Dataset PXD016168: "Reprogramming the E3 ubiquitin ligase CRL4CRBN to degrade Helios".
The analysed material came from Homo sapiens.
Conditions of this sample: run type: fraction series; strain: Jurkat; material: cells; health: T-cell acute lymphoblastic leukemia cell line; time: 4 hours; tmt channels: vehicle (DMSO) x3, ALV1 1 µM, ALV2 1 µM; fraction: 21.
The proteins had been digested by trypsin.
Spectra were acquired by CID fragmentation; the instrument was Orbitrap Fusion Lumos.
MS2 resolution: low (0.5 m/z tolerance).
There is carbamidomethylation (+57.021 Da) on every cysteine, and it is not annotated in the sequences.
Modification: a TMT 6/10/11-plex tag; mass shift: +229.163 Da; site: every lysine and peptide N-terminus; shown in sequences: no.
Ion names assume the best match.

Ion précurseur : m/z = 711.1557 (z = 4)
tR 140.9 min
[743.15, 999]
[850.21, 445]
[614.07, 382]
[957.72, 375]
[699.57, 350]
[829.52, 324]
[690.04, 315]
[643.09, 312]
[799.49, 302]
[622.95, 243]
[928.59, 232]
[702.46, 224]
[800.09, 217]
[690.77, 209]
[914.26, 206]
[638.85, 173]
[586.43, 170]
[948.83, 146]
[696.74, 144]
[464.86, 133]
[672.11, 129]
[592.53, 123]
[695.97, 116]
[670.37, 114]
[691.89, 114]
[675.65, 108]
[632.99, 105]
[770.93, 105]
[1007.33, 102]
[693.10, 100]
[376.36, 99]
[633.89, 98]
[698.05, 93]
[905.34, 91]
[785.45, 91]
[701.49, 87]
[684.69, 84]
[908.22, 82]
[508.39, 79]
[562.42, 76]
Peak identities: [(376.36, "y1"), (508.39, "b8++"), (586.43, "b4"), (592.53, "y8++"), (638.85, "y15+++"), (643.09, "y9++"), (670.37, "b11-H2O++"), (699.57, "y10++"), (701.49, "b5"), (743.15, "y11++"), (799.49, "y12++"), (829.52, "b6"), (850.21, "y13++"), (908.22, "b15++"), (914.26, "y14++"), (928.59, "b7"), (957.72, "y15++"), (1007.33, "y16++")]
Peptide call: VSAVDQVSQTISLTRPFHNGVK, firm
Modified residues: only the fixed ones | Bonds covered: 13 of 21 | Source protein: Enhancer of mRNA-decapping protein 3 (EDC3, Q96F86) | Species: Homo sapiens | Precursor neutral mass: 2840.594 Da | Residues whose order the peaks leave open: V1-V4, P16-V21